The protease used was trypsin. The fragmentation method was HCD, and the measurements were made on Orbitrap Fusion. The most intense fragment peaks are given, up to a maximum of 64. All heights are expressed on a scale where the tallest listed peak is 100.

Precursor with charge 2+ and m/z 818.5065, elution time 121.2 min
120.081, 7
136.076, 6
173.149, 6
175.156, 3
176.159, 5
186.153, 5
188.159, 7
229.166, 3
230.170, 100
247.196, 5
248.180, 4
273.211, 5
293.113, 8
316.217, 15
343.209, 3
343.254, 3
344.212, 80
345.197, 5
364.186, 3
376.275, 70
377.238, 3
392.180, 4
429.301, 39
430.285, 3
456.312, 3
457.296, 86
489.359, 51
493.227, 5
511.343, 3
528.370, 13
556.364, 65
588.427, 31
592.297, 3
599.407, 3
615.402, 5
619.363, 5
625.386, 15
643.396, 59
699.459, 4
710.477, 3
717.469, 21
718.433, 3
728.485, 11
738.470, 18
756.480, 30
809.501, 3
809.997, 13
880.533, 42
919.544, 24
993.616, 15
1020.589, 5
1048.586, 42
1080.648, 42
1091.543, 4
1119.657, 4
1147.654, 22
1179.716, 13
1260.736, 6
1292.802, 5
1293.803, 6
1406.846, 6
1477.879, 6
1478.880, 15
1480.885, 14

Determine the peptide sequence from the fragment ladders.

With a charge of 2+, the precursor at m/z 818.5065 amounts to 1634.998 Da as a neutral molecule.

y ladder from the C-terminus, baseline water + proton = 19.018:
y1 376.275: +357.257 = K(+229.16)
y2 489.359: +113.084 = L/I
y3 588.427: +99.068 = V
y4 717.469: +129.042 = E
y5 880.533: +163.064 = Y
y6 993.616: +113.083 = L/I
y7 1080.648: +87.032 = S
y8 1179.716: +99.068 = V
y9 1292.802: +113.086 = L/I
Delta mass, final y ion to intact peptide (MH+): 343.20 = N with the terminal +229.16

b ladder as read from the N-terminus, with a proton (1.007) as the base:
b1 344.212: +343.205 = N with the terminal +229.16
b2 457.296: +113.084 = L/I
b3 556.364: +99.068 = V
b4 643.396: +87.032 = S
b5 756.480: +113.084 = L/I
b6 919.544: +163.064 = Y
b7 1048.586: +129.042 = E
b8 1147.654: +99.068 = V
b9 1260.736: +113.082 = L/I
End of the b ladder to MH+ - H2O: 357.26 = K(+229.16)

The match is (+229.16)-NLVSIYEVLK(+229.16) (calculated mass 1635.001 Da). The steps do not tell L from I, so the letters chosen there are not shown by the ladders.

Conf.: 99%
Fragment matches: imm(Y) 136.076, cleaved tag 230.170, int(YE) 293.113, a1 316.217, b1 344.212, int(SIY) 364.186, y1 376.275, int(YEV) 392.180, a2 429.301, b2 457.296, y2 489.359, int(SIYE) 493.227, a3 528.370, b3 556.364, y3 588.427, a4 615.402, b4-H2O 625.386, b4 643.396, y4-H2O 699.459, y4 717.469, a5 728.485, b5-H2O 738.470, b5 756.480, precursor-H2O^2 809.501, precursor-NH3^2 809.997, y5 880.533, b6 919.544, y6 993.616, a7 1020.589, b7 1048.586, y7 1080.648, a8 1119.657, b8 1147.654, y8 1179.716, b9 1260.736, y9 1292.802, y9+i 1293.803